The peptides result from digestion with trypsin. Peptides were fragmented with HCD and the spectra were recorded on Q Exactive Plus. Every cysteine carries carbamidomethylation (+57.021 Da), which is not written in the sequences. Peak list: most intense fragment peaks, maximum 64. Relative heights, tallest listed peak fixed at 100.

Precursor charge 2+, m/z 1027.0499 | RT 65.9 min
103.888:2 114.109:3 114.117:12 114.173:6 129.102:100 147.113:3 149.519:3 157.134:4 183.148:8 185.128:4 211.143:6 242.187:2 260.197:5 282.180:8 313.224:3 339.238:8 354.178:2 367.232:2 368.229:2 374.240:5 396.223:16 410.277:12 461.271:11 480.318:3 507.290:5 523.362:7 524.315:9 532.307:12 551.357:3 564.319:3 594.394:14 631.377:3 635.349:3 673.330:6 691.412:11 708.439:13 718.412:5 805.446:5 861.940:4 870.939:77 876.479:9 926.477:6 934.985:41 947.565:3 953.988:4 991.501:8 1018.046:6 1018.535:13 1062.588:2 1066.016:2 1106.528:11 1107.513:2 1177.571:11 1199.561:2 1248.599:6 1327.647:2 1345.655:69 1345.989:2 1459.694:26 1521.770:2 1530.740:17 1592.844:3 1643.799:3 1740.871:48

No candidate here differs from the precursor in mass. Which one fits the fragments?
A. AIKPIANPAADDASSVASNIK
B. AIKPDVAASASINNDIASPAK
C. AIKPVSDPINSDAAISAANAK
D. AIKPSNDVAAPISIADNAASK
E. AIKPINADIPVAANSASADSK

Answer: A
Matched b and y fragment ions: 32 for A, 9 for B, 10 for C, 9 for D and 14 for E.

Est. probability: 0.99
Peak identities: 129.102 = y1-H2O | 870.939 = y18^2 | 1345.655 = y14 | 1740.871 = y18 | 934.985 = y19^2 | 1459.694 = y15 | 1530.740 = y16 | 396.223 = internal PIAN | 594.394 = b6 | 1018.535 = p-NH3^2 | 708.439 = b7 | 410.277 = b4 | 532.307 = y5 | 1106.528 = y11 | 691.412 = b7-NH3 | 461.271 = y4 | 1177.571 = y12 | 876.479 = y9 | 991.501 = y10 | 282.180 = internal PIA | 339.238 = internal IKP | 183.148 = internal PI-CO | 523.362 = b5 | 211.143 = internal PI | 1018.046 = p-H2O^2 | 673.330 = y14^2 | 1248.599 = y13 | 926.477 = y19-NH3^2 | 374.240 = y3 | 805.446 = y8 | 260.197 = y2 | 718.412 = y7 | 185.128 = b2 | 953.988 = b20^2 | 157.134 = a2 | 861.940 = y18-H2O^2 | 1643.799 = y17 | 631.377 = y6 | 147.113 = y1 | 313.224 = b3 | 1592.844 = b17 | 947.565 = b10 | 1327.647 = y14-H2O | 1521.770 = b16 | 242.187 = y2-H2O | 1062.588 = b11 | 354.178 = internal ANPA